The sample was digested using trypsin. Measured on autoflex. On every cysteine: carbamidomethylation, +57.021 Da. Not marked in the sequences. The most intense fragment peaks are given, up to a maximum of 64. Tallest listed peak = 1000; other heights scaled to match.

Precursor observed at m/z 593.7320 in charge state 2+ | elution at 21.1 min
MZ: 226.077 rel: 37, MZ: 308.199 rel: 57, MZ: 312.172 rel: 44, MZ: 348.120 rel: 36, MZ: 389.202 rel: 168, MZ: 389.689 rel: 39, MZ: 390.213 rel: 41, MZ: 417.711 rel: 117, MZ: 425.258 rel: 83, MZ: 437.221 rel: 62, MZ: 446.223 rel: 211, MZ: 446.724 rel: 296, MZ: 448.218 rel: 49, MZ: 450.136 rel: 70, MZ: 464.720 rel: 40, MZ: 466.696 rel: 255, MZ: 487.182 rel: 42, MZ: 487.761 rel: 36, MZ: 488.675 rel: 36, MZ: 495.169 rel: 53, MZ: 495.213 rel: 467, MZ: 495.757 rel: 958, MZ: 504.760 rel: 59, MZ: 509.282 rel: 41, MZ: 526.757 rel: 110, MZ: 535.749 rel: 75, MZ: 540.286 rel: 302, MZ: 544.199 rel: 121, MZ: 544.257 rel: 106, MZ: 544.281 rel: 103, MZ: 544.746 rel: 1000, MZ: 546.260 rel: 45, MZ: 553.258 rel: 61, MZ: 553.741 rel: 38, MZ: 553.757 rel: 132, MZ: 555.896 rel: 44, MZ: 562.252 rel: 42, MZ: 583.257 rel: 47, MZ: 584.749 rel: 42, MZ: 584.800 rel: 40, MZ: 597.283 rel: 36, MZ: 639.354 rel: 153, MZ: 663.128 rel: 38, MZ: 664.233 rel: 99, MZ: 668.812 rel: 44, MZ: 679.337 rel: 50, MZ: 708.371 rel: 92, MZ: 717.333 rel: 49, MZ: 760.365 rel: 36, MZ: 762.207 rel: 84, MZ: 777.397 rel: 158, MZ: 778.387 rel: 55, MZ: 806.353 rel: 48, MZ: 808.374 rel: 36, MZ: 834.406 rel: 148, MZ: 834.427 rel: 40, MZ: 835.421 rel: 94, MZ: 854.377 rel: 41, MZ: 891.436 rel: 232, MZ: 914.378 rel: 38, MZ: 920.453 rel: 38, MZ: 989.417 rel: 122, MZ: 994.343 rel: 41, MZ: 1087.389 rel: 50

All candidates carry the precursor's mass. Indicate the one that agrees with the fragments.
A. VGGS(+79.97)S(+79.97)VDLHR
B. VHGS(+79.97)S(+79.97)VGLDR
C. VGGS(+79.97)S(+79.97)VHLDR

VGGS(+79.97)S(+79.97)VDLHR, listed as A. Matched b and y ion counts: 9 for A, 2 for B and 6 for C.

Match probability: 99%
Peak assignments: 544.746 -> p-H3PO4²⁺; 495.213 -> y9-H3PO4²⁺; 540.286 -> y4; 466.696 -> y8-H3PO4²⁺; 639.354 -> y5; 989.417 -> y9-H3PO4; 544.199 -> y9²⁺; 664.233 -> b7-H3PO4; 708.371 -> y6-H3PO4; 762.207 -> b7; 425.258 -> y3; 450.136 -> b5-H3PO4; 1087.389 -> y9; 806.353 -> y6; 312.172 -> y2; 487.182 -> y7²⁺; 994.343 -> b9-H2O; 914.378 -> b9-H3PO4